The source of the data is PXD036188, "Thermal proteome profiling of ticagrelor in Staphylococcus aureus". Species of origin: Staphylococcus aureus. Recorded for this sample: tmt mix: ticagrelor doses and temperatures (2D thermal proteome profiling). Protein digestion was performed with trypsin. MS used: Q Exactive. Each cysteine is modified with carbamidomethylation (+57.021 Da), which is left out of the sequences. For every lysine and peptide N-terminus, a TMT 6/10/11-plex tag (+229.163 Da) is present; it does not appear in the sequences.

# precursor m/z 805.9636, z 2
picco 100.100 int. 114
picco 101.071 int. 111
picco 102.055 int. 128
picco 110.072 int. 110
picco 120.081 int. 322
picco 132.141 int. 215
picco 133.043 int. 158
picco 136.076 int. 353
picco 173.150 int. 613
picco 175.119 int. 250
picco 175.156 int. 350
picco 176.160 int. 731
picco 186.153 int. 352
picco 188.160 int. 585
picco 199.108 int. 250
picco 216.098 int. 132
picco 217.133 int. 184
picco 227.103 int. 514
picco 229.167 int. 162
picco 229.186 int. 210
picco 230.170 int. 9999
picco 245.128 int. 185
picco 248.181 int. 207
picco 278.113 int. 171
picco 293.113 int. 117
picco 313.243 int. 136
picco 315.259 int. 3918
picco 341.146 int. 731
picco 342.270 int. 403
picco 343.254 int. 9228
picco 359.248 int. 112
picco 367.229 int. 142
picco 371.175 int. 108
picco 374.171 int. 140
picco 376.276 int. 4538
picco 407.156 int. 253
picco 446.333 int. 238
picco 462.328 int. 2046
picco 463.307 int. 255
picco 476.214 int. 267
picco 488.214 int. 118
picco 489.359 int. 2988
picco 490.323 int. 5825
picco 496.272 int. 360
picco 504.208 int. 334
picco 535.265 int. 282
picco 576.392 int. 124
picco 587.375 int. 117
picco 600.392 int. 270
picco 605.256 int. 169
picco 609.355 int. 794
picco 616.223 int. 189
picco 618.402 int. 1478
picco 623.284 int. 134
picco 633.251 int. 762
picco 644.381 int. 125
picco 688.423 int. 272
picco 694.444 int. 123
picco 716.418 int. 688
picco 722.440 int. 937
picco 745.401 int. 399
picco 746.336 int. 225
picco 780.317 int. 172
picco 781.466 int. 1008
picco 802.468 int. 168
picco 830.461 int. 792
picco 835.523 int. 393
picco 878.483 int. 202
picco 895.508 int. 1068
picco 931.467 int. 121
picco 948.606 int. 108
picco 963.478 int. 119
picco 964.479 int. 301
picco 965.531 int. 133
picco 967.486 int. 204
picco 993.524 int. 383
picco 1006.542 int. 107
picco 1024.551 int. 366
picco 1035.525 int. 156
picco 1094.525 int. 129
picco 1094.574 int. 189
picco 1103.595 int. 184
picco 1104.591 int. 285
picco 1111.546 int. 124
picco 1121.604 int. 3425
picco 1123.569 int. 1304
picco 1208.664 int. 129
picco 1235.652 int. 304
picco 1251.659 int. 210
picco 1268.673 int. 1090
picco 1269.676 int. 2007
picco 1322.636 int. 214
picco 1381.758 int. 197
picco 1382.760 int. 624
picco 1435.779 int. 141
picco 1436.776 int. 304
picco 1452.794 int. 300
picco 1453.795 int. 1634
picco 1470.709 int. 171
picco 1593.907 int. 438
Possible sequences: {"LFPENYEIK": 0.99}
Mods: only the fixed ones; Chemical formula: C71[13C]8H121N13[15N]2O20; Theoretical neutral mass: 1609.9121 Da; Mass error: +0.3 ppm; Cleavages seen: 8 of 8; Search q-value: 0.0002; Precursor neutral mass: 1609.913 Da; Order not shown by the fragments: none
Assigned peaks:
230.170  whole tag
343.254  b(1)+
490.323  b(2)+
376.276  y(1)+
315.259  a(1)+
1121.604  y(7)+
489.359  y(2)+
462.328  a(2)+
618.402  y(3)+
1268.673  y(8)+
895.508  y(5)+
781.466  y(4)+
830.461  b(5)+
633.251  PENYE internal
341.146  PEN internal
716.418  b(4)+
227.103  PE internal
993.524  b(6)+
1024.551  y(6)+
136.076  Y immonium
504.208  PENY internal
120.081  F immonium
1235.652  b(8)+
688.423  a(4)+
600.392  y(3)-H2O+
407.156  ENY internal
199.108  PE-CO internal
746.336  PENYEI internal
878.483  y(5)-NH3+
245.128  FP internal
217.133  FP-CO internal
1103.595  y(7)-H2O+
278.113  NY internal
802.468  a(5)+
374.171  FPE internal
965.531  a(6)+
102.055  E immonium
488.214  FPEN internal
293.113  YE internal
587.375  b(3)+
359.248  y(1)-NH3+
1006.542  y(6)-H2O+